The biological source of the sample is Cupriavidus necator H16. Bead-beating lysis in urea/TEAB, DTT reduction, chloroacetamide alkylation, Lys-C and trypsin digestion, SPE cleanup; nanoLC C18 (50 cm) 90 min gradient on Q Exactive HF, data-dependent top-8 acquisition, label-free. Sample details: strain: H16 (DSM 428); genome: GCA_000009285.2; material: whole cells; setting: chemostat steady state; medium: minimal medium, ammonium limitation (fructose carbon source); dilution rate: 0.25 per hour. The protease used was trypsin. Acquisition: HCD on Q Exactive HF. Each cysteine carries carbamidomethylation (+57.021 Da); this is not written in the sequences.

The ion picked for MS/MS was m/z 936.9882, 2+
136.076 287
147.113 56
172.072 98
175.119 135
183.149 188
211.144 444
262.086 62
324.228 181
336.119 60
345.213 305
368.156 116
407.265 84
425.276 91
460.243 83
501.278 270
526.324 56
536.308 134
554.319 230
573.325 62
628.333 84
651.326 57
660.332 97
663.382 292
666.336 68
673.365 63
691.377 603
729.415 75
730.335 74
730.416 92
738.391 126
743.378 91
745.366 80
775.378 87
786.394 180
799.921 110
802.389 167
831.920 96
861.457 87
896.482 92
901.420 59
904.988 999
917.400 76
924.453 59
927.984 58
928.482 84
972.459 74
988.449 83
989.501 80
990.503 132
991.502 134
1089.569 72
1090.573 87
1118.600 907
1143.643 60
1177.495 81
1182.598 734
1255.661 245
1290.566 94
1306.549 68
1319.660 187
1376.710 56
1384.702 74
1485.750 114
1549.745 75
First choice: PLITEHPELIFNFM(ox)R
Confidence in the match: 99%
Modifications: oxidation on M14
Precursor error: +0.8 ppm
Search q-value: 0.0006
Protein: Cyclic nucleotide-binding domain-containing protein (hoxI, Q79IN9)
Position in protein: 121-135
Measured neutral mass: 1871.962 Da
Order not fixed by the main ion series: P1-L2, P7-I10, F11-M14
Ions assigned: parent-CH4SO^2+ (904.99), y9-CH4SO (1118.60), y9 (1182.60), b6 (691.38), b2 (211.14), a6 (663.38), y10-CH4SO (1255.66), b5 (554.32), a2 (183.15), y10 (1319.66), b3 (324.23), y1 (175.12), b5-H2O (536.31), int(TEH) (368.16), y12-CH4SO (1485.75), y13-CH4SO^2+ (799.92), y10^2+ (660.33), y13^2+ (831.92), b4 (425.28), y12-CH4SO^2+ (743.38), y12^2+ (775.38), y10-CH4SO^2+ (628.33), b4-H2O (407.27), parent-NH3^2+ (928.48), y12 (1549.75), y11-CH4SO (1384.70), y5 (730.34), y5-CH4SO (666.34), b6-H2O (673.37), b10 (1143.64), parent-H2O^2+ (927.98), y10-H2O^2+ (651.33), a5 (526.32)